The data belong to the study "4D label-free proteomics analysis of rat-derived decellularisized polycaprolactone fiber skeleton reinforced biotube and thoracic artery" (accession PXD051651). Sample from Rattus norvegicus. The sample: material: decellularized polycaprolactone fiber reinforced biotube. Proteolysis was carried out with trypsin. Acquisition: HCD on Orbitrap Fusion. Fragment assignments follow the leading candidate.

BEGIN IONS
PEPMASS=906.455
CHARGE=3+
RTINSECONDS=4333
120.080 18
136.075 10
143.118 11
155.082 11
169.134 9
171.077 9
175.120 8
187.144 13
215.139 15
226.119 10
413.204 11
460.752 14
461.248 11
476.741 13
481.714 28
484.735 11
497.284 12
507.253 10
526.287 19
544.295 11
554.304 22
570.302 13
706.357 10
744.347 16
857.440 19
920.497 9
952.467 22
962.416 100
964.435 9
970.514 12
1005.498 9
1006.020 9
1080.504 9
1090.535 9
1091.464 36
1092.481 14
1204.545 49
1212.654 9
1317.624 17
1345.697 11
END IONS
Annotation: 175.12 -> y1 | 507.25 -> y5 | 962.42 -> y9 | 481.71 -> y9^2+ | 1091.46 -> y10 | 1204.55 -> y11 | 1317.62 -> y12 | 215.14 -> b2 | 544.30 -> b5 | 413.20 -> b4-H2O | 526.29 -> b5-H2O | 187.14 -> a2
Candidates:
1. TLESLPTTTSQQLILEPDQDSTGSR: very likely
Modifications: none
Chemical formula: C113H189N31O46
Backbone bonds with an ion: 8 of 24
Protein: Copper transport protein (Slc31a2, A6J7T6)
Taxon: Rattus norvegicus
Observed mass: 2716.343 Da
Order taken from the database: T1-L2, E3-L5, P6-L13, P17-D20, S21-S24